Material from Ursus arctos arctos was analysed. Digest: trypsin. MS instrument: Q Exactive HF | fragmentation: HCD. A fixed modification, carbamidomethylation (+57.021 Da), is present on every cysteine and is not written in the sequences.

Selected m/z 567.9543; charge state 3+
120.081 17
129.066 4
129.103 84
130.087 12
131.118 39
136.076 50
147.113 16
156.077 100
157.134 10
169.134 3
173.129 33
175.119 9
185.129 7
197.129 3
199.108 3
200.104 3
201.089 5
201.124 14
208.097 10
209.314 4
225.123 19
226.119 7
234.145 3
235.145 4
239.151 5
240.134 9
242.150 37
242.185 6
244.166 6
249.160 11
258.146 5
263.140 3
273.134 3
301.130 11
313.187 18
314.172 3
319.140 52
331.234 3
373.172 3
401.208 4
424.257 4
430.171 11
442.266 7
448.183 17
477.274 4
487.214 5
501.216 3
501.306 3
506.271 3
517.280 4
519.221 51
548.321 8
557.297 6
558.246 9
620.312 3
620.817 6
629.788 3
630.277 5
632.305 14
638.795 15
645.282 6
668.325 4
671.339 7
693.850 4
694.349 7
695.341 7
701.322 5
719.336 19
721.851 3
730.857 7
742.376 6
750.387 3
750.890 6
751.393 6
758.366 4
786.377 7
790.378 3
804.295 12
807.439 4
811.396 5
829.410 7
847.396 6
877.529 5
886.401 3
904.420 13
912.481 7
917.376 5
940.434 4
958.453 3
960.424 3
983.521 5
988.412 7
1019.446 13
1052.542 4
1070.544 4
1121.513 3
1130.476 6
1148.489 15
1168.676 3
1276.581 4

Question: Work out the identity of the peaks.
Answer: 156.08 y1 +H, 319.14 y2 +Y, 448.18 y3 +E, 519.22 y4 +A, 632.31 y5 +L, 719.34 y6 +S, 790.38 y7 +A, 847.40 y8 +G, 904.42 y9 +G, 1019.45 y10 +D, 1148.49 y11 +E, 1276.58 y12 +K, 638.80 y12++, 695.34 y13++ +L, 730.86 y14++ +A, 242.15 b2 +LQ, 313.19 b3 +A, 912.48 b9, 983.52 b10 +A, 1070.54 b11 +S, 301.13 y2-H2O, 430.17 y3-H2O, 501.22 y4-H2O, 701.32 y6-H2O, 886.40 y9-H2O, 1130.48 y11-H2O, 629.79 y12-H2O++, 630.28 y12-NH3++, 721.85 y14-H2O++, 786.38 y15-NH3++, 225.12 b2-NH3, 1052.54 b11-H2O, 129.07 internal GA, 157.13 internal AL-CO, 173.13 internal SL-CO, 185.13 internal AL, 200.10 internal QA, 201.09 internal AE, 201.12 internal SL, 240.13 internal KE-H2O, 242.19 internal LK, 258.15 internal KE, 314.17 internal LAE, 373.17 internal KED, 442.27 internal ALKE, 136.08 imm(Y)

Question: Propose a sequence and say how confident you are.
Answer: LQALKEDGGASLAEYH
Confidence: 99%